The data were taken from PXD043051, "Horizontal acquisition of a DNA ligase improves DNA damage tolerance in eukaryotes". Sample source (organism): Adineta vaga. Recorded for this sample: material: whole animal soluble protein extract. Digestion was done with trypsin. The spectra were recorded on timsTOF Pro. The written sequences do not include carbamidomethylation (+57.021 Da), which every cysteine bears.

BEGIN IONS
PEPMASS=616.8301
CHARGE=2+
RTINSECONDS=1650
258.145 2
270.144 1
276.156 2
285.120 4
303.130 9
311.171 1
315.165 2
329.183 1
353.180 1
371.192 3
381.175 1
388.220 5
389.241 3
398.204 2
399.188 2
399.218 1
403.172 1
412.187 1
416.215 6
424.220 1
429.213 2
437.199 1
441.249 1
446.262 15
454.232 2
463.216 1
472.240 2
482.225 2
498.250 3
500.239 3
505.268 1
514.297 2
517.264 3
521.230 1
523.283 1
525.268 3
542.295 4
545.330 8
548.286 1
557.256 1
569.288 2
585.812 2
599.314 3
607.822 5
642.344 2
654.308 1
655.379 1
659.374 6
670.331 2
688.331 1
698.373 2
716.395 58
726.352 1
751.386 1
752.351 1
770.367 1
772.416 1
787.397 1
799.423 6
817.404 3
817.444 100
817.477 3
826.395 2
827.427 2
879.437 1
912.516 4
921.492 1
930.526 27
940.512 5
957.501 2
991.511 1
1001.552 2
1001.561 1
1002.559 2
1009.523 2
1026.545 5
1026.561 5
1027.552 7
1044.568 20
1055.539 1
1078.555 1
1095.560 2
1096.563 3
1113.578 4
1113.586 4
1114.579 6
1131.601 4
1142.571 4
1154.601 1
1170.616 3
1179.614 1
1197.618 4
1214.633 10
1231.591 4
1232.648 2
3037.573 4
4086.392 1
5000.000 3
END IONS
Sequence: TSNLTGNVAVEK
Confidence in the match: high, 99%
Modifications: none
Chemical formula: C51H89N15O20
Theoretical neutral mass: 1231.6408 Da
Error: +3.9 ppm
Explained intensity: 69%
Bonds covered: 9 of 11
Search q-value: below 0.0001
Neutral mass: 1231.646 Da
Fragment assignments: y(8)+ (817.444), y(7)+ (716.395), y(9)+ (930.526), y(10)+ (1044.568), y(4)+ (446.262), b(3)+ (303.130), y(5)+ (545.330), y(10)-NH3+ (1027.552), y(6)+ (659.374), b(4)+ (416.215), y(11)-NH3+ (1114.579), a(4)+ (388.220), y(10)-H2O+ (1026.561), prec-H2O++ (607.822), y(9)-H2O+ (912.516), y(11)+ (1131.601), b(3)-H2O+ (285.120), y(11)-H2O+ (1113.586), b(5)+ (517.264), b(5)-NH3+ (500.239), y(2)+ (276.156), b(10)+ (957.501), y(2)-H2O+ (258.145), b(4)-NH3+ (399.188), prec+ (1232.648), int SNL (315.165), b(4)-H2O+ (398.204), y(6)-NH3+ (642.344), b(8)+ (787.397), int NLT (329.183), b(7)+ (688.331), b(6)-NH3+ (557.256), int NLT-H2O (311.171), b(8)-NH3+ (770.367)